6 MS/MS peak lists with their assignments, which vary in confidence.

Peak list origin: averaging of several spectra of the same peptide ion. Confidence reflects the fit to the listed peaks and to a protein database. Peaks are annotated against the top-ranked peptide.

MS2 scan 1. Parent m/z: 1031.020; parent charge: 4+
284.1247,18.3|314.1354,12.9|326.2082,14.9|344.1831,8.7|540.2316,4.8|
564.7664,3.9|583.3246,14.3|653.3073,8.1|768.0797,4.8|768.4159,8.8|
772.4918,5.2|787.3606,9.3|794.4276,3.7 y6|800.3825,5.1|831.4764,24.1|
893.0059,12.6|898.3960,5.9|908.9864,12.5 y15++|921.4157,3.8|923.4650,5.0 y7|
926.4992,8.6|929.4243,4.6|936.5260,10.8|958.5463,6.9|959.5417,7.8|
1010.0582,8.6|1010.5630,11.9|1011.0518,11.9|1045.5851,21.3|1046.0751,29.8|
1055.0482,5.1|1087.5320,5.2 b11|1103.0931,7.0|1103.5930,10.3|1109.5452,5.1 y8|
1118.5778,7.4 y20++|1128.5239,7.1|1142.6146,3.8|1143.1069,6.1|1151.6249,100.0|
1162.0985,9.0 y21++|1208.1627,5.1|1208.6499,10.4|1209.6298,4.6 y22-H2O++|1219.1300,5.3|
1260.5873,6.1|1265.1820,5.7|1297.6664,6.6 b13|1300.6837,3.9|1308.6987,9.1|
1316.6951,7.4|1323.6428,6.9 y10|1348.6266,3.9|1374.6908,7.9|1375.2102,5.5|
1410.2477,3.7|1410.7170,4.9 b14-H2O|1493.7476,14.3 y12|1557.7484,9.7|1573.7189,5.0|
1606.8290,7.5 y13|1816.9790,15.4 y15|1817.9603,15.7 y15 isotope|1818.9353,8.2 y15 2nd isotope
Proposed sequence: LAVVSTAN(deam)QDSPLMGEAISGASGFPILGLDVWEHAYYLK
Posterior probability: 90%
Other possibilities: none
Calculated mass: 4120.0503 Da
Matched intensity: 20%
Cleavages seen: 11 of 38
Residues whose order the peaks leave open: L1-S11, P12-L13, M14-I18, G20-F24, P25-I26, G28-L29, D30-V31, H34-K39

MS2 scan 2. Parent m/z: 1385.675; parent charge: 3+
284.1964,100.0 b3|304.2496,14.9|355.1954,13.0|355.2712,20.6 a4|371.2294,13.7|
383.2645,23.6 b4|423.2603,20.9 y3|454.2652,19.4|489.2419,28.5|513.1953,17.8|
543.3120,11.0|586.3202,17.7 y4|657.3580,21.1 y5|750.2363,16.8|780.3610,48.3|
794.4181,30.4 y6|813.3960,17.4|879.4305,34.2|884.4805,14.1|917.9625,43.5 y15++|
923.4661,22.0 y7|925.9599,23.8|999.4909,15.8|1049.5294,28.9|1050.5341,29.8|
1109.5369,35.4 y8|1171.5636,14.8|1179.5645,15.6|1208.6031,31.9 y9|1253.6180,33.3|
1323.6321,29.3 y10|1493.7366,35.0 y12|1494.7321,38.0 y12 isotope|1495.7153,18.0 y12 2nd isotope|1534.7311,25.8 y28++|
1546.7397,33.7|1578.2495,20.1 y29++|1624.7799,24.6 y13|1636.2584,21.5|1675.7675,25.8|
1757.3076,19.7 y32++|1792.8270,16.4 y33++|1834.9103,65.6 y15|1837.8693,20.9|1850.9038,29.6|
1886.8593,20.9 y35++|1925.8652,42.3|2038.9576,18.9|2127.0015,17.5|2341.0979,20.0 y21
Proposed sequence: LAVVSTAN(deam)QDSPLM(ox)GEAISGASGFPIMGLDVWEHAYYLK
Posterior probability: 98%
Other possibilities: none
Calculated mass: 4154.0017 Da
Matched intensity: 53%
Cleavages seen: 18 of 38
Protein: Superoxide dismutase [Mn] (sodA, P00448)
Residues whose order the peaks leave open: L1-V3, S5-T6, N8-D10, P12-I18, S19-F24, P25-I26, G28-L29, Y37-K39

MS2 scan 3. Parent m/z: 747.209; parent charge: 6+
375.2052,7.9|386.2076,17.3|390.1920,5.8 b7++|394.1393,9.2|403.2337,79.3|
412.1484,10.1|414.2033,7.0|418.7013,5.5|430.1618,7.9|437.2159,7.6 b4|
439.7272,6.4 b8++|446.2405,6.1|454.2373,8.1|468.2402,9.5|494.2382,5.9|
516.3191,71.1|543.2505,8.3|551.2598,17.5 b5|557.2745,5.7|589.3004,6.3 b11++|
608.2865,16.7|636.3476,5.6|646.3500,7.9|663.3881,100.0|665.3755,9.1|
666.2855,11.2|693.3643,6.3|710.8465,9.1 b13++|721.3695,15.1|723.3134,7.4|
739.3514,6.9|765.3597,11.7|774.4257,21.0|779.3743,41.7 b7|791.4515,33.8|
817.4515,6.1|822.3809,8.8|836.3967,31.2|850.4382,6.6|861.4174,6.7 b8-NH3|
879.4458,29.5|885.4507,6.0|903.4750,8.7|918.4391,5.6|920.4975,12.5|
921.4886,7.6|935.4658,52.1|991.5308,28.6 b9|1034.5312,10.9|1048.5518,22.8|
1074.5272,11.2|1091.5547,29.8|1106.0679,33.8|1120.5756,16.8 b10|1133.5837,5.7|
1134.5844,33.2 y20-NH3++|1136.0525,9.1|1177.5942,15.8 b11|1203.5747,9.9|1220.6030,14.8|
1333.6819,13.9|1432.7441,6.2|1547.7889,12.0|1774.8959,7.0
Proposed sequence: LGEHNIDVLEGNEQFIN(deam)AAKIITHPNFN(deam)GNTLDN(deam)DIMLIK
Posterior probability: 10%
Other possibilities: LGEHNIDVLEGNEQFIN(deam)AAKIITHPN(deam)FN(deam)GNTLDNDIMLIK (10%); LGEHNIDVLEGNEQFIN(deam)AAKIITHPNFN(deam)GN(deam)TLDNDIMLIK (10%); LGEHNIDVLEGNEQFINAAKIITHPN(deam)FN(deam)GNTLDN(deam)DIMLIK (10%)
The peaks do not settle the modification site.

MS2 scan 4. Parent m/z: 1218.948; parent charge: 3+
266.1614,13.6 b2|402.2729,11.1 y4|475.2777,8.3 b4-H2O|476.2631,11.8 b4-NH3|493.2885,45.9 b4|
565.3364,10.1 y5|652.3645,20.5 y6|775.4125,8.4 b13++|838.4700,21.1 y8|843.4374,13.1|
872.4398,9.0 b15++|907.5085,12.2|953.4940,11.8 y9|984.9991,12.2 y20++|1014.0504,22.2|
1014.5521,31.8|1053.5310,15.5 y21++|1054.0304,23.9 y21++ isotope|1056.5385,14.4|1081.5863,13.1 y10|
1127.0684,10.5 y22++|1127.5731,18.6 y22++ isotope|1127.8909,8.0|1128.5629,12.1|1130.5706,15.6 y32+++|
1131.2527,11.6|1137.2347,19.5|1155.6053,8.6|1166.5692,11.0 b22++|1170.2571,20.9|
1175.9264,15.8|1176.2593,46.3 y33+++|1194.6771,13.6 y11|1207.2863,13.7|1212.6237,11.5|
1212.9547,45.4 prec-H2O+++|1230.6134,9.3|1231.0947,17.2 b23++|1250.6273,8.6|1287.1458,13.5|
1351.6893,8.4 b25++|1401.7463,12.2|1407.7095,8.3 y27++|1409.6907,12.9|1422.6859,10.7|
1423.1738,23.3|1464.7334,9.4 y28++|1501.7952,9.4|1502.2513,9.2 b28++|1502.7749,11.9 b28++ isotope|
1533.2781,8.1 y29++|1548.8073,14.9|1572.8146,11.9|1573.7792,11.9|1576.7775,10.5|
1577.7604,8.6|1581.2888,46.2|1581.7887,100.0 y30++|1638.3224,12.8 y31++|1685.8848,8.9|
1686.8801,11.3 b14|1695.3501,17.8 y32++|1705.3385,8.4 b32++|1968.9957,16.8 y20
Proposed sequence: KHNLPHNSLN(deam)FVFHGGSGSTAQEIKDSVSYGVVK
Posterior probability: 75%
Other possibilities: KHNLPHN(deam)SLNFVFHGGSGSTAQEIKDSVSYGVVK (25%)
The peaks do not settle the modification site.
Protein: Fructose-bisphosphate aldolase class 2 (fbaA, P0AB71)

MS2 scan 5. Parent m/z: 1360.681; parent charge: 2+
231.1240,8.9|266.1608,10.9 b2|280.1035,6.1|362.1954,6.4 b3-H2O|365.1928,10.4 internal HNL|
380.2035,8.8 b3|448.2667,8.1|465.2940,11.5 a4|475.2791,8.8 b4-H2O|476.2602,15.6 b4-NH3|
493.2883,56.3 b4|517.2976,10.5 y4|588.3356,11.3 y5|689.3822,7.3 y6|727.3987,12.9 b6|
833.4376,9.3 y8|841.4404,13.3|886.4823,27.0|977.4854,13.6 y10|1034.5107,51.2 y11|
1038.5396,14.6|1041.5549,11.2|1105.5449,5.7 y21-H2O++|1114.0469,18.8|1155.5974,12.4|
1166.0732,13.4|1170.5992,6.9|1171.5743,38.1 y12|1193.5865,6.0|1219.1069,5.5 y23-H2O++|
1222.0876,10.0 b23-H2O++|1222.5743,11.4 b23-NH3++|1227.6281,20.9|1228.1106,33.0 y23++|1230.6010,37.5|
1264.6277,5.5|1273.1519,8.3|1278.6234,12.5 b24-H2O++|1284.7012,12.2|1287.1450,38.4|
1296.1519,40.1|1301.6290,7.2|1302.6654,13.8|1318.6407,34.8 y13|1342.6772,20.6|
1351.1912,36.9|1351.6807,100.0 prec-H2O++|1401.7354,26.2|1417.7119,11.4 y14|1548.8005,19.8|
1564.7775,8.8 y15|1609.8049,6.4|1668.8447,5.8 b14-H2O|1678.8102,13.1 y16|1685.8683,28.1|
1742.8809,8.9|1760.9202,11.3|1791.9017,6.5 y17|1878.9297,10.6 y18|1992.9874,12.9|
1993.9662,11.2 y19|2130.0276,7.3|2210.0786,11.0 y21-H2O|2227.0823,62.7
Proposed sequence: KHNLPHN(deam)SLNFVFHGGSGSTAQEIK
Posterior probability: 80%
Other possibilities: KHNLPHNSLN(deam)FVFHGGSGSTAQEIK (15%)
The peaks do not settle the modification site.
Protein: Fructose-bisphosphate aldolase class 2 (fbaA, P0AB71)

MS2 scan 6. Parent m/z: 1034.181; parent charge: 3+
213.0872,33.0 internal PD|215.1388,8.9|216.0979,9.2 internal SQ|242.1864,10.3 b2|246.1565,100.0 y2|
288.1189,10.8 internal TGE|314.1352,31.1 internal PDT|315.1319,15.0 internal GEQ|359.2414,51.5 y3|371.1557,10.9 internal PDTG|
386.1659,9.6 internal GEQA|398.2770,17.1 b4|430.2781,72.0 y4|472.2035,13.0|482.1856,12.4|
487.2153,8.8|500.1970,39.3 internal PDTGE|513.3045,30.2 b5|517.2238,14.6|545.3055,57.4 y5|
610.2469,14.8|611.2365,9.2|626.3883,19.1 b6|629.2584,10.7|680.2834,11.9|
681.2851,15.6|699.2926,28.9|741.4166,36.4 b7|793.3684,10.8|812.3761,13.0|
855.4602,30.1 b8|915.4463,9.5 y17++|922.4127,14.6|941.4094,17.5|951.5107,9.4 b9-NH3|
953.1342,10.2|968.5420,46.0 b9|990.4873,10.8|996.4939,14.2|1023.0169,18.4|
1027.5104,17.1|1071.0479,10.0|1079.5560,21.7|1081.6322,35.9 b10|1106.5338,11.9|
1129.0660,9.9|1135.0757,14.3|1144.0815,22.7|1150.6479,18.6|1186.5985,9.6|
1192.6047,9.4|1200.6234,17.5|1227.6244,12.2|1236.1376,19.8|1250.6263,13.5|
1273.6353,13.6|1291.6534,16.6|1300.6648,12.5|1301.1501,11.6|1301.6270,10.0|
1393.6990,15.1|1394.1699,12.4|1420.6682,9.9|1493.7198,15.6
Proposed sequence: KLGVDIDNLLCSQPDTGEQALEICDALAR
Posterior probability: 90%
Other possibilities: none
Calculated mass: 3099.5217 Da
Matched intensity: 54%
Cleavages seen: 13 of 28
Protein: Protein RecA (recA, P0A7G6)
Residues whose order the peaks leave open: K1-L2, G3-V4, C11-S12, Q13-C24, A28-R29

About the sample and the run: The sample comes from Escherichia coli. MS/MS fragmentation: HCD.